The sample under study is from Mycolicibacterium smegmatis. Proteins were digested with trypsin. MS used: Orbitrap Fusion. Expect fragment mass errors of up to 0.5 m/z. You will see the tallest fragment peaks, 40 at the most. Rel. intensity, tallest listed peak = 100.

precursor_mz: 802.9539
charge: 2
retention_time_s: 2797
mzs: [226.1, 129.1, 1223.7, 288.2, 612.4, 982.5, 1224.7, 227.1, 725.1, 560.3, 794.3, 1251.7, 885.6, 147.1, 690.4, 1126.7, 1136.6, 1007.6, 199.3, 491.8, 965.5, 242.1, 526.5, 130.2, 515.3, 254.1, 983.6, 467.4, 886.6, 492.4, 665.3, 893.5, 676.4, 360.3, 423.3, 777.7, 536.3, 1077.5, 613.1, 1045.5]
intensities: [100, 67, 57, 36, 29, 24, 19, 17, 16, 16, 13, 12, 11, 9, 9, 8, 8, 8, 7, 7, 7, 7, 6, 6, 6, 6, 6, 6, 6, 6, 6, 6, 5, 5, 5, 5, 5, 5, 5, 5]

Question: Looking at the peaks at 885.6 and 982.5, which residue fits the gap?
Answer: Gap: 96.9 | Match: proline (P) | Residue mass: 97.1

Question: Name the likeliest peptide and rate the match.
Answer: GVPKPGSPPLDLSNVK
Probability correct: 0.99

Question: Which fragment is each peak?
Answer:
147.1 → y1
360.3 → y3
560.3 → y5
885.6 → y8
982.5 → y9
491.8 → y9^2
1126.7 → y11
1223.7 → y12
612.4 → y12^2
676.4 → y13^2
725.1 → y14^2
254.1 → b3
536.3 → b6
1045.5 → b11
965.5 → y9-17
526.5 → y10-18^2
129.1 → a2
226.1 → a3
794.3 → precursor-18^2
886.6 → y8 13C
983.6 → y9 13C
1224.7 → y12 13C

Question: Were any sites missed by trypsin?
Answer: No missed sites.

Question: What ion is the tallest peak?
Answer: The peak at m/z 226.1 is a3: the first 3 residues (GVP), charge 1+, minus CO.

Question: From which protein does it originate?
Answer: Long-chain-fatty-acid--AMP ligase FadD32 (fadD32, A0R618), residues 293 to 308.